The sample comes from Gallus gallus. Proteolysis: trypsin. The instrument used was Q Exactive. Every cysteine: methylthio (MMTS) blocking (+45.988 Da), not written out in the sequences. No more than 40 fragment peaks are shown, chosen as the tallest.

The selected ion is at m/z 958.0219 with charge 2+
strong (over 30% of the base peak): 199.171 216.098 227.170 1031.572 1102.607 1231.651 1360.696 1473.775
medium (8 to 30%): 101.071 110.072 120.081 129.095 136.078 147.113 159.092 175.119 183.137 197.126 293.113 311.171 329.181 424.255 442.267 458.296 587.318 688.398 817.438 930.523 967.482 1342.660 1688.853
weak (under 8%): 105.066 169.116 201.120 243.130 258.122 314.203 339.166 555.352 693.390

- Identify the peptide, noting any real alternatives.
  LISQIEEATLETEGLLR
Conf.: very strong, 99%
Close rivals: none close

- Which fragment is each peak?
  101.07 = imm. Q | 175.12 = y1 | 216.10 = internal-SQ | 311.17 = internal-ISQ-H2O | 329.18 = internal-ISQ | 424.26 = b4-H2O | 442.27 = b4 | 555.35 = b5 | 688.40 = y6 | 817.44 = y7 | 930.52 = y8 | 1031.57 = y9 | 1102.61 = y10 | 1231.65 = y11 | 1360.70 = y12 | 1473.78 = y13 | 1688.85 = y15

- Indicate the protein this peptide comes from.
  Rho GTPase-activating protein 18 (ARHGAP18, A0A1D5PSK2), residues 336 to 352.

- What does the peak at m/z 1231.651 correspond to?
  The m/z 1231.651 peak is y11, meaning the last 11 residues (EATLETEGLLR), charge 1+.

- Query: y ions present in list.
  y1, y6, y7, y8, y9, y10, y11, y12, y13 and y15.

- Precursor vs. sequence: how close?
  Calculated m/z: 958.0228; error: -0.9 ppm.